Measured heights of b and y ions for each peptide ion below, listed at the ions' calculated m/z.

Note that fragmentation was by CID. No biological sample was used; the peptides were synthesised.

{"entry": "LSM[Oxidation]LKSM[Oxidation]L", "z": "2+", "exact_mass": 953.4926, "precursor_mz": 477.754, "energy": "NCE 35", "ions": [[412.206, 100, "b7++"], [421.212, 97, "y7++"], [754.384, 97, "y6"], [377.696, 94, "y6++"], [607.348, 79, "y5"], [494.264, 46, "y4"], [461.243, 40, "b4"], [841.416, 34, "y7"], [201.123, 28, "b2"], [348.159, 28, "b3"], [823.405, 21, "b7"], [366.169, 19, "y3"], [589.338, 12, "b5"], [676.370, 7, "b6"], [279.137, 3, "y2"]]}

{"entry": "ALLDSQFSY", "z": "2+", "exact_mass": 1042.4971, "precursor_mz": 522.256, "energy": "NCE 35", "ions": [[862.430, 100, "b8"], [500.271, 85, "b5"], [628.330, 85, "b6"], [416.182, 77, "y3"], [182.081, 68, "y1"], [775.398, 58, "b7"], [269.113, 43, "y2"], [413.239, 35, "b4"], [631.272, 33, "y5"], [544.240, 25, "y4"], [746.299, 18, "y6"], [859.383, 13, "y7"], [185.128, 12, "b2"], [298.213, 8, "b3"]]}

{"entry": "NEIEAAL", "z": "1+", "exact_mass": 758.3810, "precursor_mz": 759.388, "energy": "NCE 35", "ions": [[628.294, 100, "b6"], [557.257, 30, "b5"], [486.219, 10, "b4"], [357.177, 7, "b3"], [516.303, 5, "y5"], [403.219, 4, "y4"], [244.093, 2, "b2"]]}

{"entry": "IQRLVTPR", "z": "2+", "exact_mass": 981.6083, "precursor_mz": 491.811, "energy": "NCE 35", "ions": [[585.372, 100, "y5"], [711.451, 81, "b6"], [472.288, 74, "y4"], [175.119, 60, "y1"], [610.404, 60, "b5"], [398.251, 57, "b3"], [373.219, 51, "y3"], [272.172, 45, "y2"], [371.240, 36, "y6++"], [236.648, 34, "y4++"], [435.269, 30, "y7++"], [242.150, 28, "b2"], [808.504, 28, "b7"], [511.335, 26, "b4"], [356.229, 17, "b6++"], [404.756, 13, "b7++"], [256.171, 9, "b4++"], [293.190, 6, "y5++"], [741.473, 6, "y6"]]}

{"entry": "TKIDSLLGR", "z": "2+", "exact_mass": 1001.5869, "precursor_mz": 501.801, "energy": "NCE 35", "ions": [[773.452, 100, "y7"], [660.367, 47, "y6"], [230.150, 26, "b2"], [545.341, 20, "y5"], [343.234, 17, "b3"], [458.309, 14, "y4"], [451.277, 7, "y8++"], [345.224, 6, "y3"], [232.140, 3, "y2"], [658.377, 3, "b6"], [771.461, 3, "b7"]]}

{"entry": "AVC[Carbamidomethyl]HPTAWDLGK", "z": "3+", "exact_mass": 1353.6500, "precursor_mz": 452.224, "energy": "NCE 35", "ions": [[592.779, 100, "y10++"], [171.113, 19, "b2"], [642.314, 14, "y11++"], [317.218, 11, "y3"], [444.235, 11, "y8++"], [887.462, 8, "y8"], [468.202, 5, "b4"], [519.727, 5, "b9++"], [432.245, 3, "y4"], [512.764, 3, "y9++"], [618.325, 3, "y5"], [689.362, 3, "y6"], [331.143, 2, "b3"], [737.340, 2, "b7"]]}

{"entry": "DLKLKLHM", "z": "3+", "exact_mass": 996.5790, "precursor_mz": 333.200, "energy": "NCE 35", "ions": [[385.241, 100, "y6++"], [424.771, 49, "b7++"], [441.783, 37, "y7++"], [150.058, 20, "y1"], [321.194, 17, "y5++"], [400.201, 10, "y3"], [229.118, 5, "b2"], [287.117, 3, "y2"], [470.297, 3, "b4"], [528.296, 3, "y4"], [641.380, 3, "y5"]]}

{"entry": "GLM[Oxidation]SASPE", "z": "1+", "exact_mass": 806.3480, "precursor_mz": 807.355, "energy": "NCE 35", "ions": [[563.249, 100, "b6"], [476.217, 14, "b5"], [637.250, 4, "y6"], [332.145, 3, "y3"], [405.180, 3, "b4"], [660.302, 3, "b7"], [318.148, 2, "b3"], [490.214, 1, "y5"]]}

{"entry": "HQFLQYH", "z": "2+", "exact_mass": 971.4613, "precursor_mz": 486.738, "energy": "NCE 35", "ions": [[707.351, 100, "y5"], [817.399, 84, "b6"], [266.125, 45, "b2"], [156.077, 39, "y1"], [319.140, 36, "y2"], [654.336, 33, "b5"], [835.410, 33, "y6"], [409.203, 28, "b6++"], [413.193, 18, "b3"], [560.283, 15, "y4"], [526.277, 13, "b4"], [447.199, 11, "y3"], [418.208, 9, "y6++"], [280.645, 5, "y4++"], [327.672, 3, "b5++"], [354.179, 2, "y5++"], [263.642, 1, "b4++"]]}

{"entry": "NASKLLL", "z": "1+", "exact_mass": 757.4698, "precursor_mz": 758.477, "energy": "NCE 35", "ions": [[627.382, 100, "b6"], [514.298, 48, "b5"], [401.214, 11, "b4"], [573.397, 11, "y5"], [486.365, 7, "y4"], [273.119, 4, "b3"], [644.434, 2, "y6"]]}

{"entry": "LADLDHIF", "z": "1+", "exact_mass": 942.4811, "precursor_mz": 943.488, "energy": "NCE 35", "ions": [[778.409, 100, "b7"], [665.325, 32, "b6"], [759.367, 5, "y6"], [416.229, 4, "y3"], [644.340, 4, "y5"], [531.256, 2, "y4"]]}